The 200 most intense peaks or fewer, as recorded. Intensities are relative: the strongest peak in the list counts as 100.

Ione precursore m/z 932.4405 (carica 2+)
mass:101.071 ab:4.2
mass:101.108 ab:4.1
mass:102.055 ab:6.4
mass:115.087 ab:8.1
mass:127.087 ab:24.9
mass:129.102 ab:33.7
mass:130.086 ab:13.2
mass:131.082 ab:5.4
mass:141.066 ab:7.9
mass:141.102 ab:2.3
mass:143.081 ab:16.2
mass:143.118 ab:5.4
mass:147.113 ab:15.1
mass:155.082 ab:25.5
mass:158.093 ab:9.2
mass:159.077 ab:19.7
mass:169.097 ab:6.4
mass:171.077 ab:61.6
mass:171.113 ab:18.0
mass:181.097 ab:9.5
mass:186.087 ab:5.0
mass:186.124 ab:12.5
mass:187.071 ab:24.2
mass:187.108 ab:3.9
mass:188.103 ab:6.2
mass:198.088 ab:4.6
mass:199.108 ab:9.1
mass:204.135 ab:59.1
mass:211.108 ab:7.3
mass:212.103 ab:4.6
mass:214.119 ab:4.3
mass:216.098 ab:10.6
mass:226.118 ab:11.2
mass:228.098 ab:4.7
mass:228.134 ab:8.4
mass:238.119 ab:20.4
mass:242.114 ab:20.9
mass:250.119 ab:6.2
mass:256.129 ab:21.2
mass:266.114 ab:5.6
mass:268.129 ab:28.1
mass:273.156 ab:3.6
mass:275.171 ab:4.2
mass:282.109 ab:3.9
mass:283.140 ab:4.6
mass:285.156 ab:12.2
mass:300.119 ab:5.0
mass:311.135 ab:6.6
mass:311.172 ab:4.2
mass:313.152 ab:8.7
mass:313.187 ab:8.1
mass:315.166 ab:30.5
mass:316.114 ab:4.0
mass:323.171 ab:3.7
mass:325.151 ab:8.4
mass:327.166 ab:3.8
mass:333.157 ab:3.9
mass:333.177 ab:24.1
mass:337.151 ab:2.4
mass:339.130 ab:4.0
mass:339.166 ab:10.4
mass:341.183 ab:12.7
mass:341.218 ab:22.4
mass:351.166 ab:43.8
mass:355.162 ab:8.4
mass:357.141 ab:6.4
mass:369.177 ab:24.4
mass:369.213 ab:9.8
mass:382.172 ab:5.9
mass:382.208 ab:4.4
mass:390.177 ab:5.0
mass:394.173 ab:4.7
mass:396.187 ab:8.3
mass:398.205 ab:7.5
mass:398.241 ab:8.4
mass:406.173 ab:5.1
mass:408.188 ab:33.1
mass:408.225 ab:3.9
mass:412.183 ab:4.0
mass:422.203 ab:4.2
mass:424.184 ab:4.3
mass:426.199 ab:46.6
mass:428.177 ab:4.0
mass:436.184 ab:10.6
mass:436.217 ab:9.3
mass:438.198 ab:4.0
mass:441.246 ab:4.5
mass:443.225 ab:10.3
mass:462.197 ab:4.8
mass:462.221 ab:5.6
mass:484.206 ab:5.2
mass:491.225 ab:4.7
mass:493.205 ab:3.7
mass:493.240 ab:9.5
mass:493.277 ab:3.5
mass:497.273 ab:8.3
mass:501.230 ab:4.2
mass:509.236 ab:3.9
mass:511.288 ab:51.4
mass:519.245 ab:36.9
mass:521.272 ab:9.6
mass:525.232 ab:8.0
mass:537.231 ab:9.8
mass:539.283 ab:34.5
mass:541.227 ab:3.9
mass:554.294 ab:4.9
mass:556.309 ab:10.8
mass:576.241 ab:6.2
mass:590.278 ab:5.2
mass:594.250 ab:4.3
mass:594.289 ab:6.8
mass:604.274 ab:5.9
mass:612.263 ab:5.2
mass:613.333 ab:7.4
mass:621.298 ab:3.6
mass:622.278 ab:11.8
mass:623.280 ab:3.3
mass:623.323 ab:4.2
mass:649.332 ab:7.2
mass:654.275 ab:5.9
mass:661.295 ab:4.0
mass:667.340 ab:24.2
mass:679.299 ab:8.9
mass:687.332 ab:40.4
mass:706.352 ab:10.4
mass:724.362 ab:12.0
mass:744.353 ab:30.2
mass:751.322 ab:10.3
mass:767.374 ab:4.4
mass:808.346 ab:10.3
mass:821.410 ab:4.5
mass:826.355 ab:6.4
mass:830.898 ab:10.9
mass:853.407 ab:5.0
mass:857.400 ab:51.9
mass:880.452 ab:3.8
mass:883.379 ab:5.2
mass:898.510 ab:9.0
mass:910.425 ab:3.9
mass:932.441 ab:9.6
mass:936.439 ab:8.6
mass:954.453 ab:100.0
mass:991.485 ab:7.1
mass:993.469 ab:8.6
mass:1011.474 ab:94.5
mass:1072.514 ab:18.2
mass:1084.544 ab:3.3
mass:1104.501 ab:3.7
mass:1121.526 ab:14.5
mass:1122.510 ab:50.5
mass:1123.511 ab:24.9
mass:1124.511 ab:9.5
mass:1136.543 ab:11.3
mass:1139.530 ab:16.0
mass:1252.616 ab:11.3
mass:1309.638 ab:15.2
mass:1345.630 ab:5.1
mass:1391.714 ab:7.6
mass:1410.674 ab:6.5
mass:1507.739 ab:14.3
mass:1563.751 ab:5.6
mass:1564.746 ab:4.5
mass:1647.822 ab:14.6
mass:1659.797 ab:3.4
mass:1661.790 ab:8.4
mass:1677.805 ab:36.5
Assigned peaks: 147.113 y1; 204.135 y2; 333.177 y3; 462.221 y4; 519.245 y5; 590.278 y6; 687.332 y7; 744.353 y8; 857.400 y9; 954.453 y10; 1011.474 y11; 1139.530 y12; 1252.616 y13; 1309.638 y14; 1410.674 y15; 1507.739 y16; 1677.805 y18; 187.071 b2; 300.119 b3; 357.141 b4; 612.263 b7; 853.407 b9; 910.425 b10; 1345.630 b15; 129.102 y1-H2O; 130.086 y1-NH3; 186.124 y2-H2O; 187.108 y2-NH3; 315.166 y3-H2O; 501.230 y5-H2O; 936.439 y10-H2O; 993.469 y11-H2O; 1121.526 y12-H2O; 1122.510 y12-NH3; 1659.797 y18-H2O; 830.898 y18-NH3^2; 282.109 b3-H2O; 339.130 b4-H2O; 436.184 b5-H2O; 537.231 b6-H2O; 594.250 b7-H2O; 159.077 a2; 932.441 precursor^2; 127.087 internal-GP-CO; 141.102 internal-PA-CO; 143.081 internal-P[Oxidation]G-CO; 143.118 internal-GI-CO; 155.082 internal-GP; 158.093 internal-QG-CO; 169.097 internal-PA; 171.077 internal-P[Oxidation]G; 171.113 internal-GI; 181.097 internal-PT-H2O; 186.087 internal-QG; 199.108 internal-PT; 211.108 internal-PP[Oxidation]; 226.118 internal-GPA; 238.119 internal-GPT-H2O; 256.129 internal-GPT; 268.129 internal-P[Oxidation]GP; 283.140 internal-QGP; 313.152 internal-GPTG; 316.114 internal-GEE; 325.151 internal-GPP[Oxidation]G; 339.166 internal-P[Oxidation]GPA; 355.162 internal-PAGE; 369.177 internal-P[Oxidation]GPT; 369.213 internal-PTGI; 396.187 internal-QGPP[Oxidation]; 426.199 internal-P[Oxidation]GPTG; 436.217 internal-PP[Oxidation]GPA; 484.206 internal-PAGEE; 493.240 internal-PP[Oxidation]GPAG; 497.273 internal-PTGIQ; 525.232 internal-P[Oxidation]GPAGE; 539.283 internal-P[Oxidation]GPTGI; 541.227 internal-PAGEEG; 554.294 internal-PTGIQG; 101.071 imm(Q); 101.108 imm(K); 102.055 imm(E); 1123.511 y12-NH3 iso1; 1124.511 y12-NH3 iso2
Possible identities:
- GEP[Oxidation]GPTGIQGPP[Oxidation]GPAGEEGK (prob. 0.75)
Measured neutral mass: 1862.866 Da

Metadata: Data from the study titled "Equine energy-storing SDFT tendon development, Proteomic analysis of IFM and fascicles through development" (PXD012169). The sample was prepared from Equus caballus. Experimental condition: material: superficial digital flexor tendon fascicles; time: 0-1 month. Cleavage enzyme: trypsin. Measured on Q Exactive.